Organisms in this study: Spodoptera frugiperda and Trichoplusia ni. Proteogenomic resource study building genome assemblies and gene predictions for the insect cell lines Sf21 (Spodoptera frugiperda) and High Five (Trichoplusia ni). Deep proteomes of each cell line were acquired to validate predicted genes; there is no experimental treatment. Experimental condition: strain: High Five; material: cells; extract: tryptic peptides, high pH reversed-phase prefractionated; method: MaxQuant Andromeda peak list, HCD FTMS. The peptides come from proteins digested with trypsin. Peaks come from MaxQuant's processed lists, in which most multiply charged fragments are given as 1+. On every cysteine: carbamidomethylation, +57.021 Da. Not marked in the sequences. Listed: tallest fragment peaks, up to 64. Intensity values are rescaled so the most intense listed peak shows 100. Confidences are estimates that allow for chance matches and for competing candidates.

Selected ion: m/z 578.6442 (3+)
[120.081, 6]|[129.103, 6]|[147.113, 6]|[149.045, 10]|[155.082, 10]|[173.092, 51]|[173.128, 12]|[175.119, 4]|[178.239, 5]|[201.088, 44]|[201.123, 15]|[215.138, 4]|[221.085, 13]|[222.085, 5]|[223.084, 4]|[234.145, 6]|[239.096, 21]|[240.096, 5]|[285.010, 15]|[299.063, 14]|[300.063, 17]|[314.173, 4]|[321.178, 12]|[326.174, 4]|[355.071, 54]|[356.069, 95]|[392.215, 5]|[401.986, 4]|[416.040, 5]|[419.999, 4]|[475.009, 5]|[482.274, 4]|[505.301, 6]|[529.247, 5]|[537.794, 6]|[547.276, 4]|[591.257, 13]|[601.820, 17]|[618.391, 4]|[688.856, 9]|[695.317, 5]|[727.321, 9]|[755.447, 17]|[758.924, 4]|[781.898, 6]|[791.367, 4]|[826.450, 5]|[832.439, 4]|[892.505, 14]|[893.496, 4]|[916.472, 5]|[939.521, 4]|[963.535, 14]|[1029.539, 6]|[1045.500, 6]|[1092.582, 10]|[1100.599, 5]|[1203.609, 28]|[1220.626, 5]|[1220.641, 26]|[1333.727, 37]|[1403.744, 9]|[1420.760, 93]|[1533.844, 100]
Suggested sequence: AELSLQEAHHLLASSK
Reliability: 0.99
Could also be: none
Mods: none; Molecular formula: C75H124N22O25; Mass error: -0.0 ppm; Share of listed intensity explained: 57%; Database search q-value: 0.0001; Residues whose order the peaks leave open: A1-E2
Fragment ions:
[120.081, 6] "none"|[129.103, 6] "y1-H2O+"|[147.113, 6] "y1+"|[149.045, 10] "none"|[155.082, 10] "none"|[173.092, 51] "a2+"|[173.128, 12] "int LS-CO"|[175.119, 4] "none"|[178.239, 5] "none"|[201.088, 44] "b2+"|[201.123, 15] "int LS"|[215.138, 4] "none"|[221.085, 13] "none"|[222.085, 5] "none"|[223.084, 4] "none"|[234.145, 6] "y2+"|[239.096, 21] "none"|[240.096, 5] "none"|[285.010, 15] "none"|[299.063, 14] "none"|[300.063, 17] "none"|[314.173, 4] "b3+"|[321.178, 12] "y3+"|[326.174, 4] "none"|[355.071, 54] "none"|[356.069, 95] "none"|[392.215, 5] "y4+"|[401.986, 4] "none"|[416.040, 5] "none"|[419.999, 4] "none"|[475.009, 5] "none"|[482.274, 4] "y9++"|[505.301, 6] "y5+"|[529.247, 5] "none"|[537.794, 6] "y10-H2O++"|[547.276, 4] "none"|[591.257, 13] "none"|[601.820, 17] "y11-H2O++"|[618.391, 4] "y6+"|[688.856, 9] "none"|[695.317, 5] "none"|[727.321, 9] "none"|[755.447, 17] "y7+"|[758.924, 4] "none"|[781.898, 6] "none"|[791.367, 4] "none"|[826.450, 5] "none"|[832.439, 4] "none"|[892.505, 14] "y8+"|[893.496, 4] "none"|[916.472, 5] "none"|[939.521, 4] "none"|[963.535, 14] "y9+"|[1029.539, 6] "none"|[1045.500, 6] "none"|[1092.582, 10] "y10+"|[1100.599, 5] "none"|[1203.609, 28] "y11-NH3+"|[1220.626, 5] "none"|[1220.641, 26] "y11+"|[1333.727, 37] "y12+"|[1403.744, 9] "y13-NH3+"|[1420.760, 93] "y13+"|[1533.844, 100] "y14+"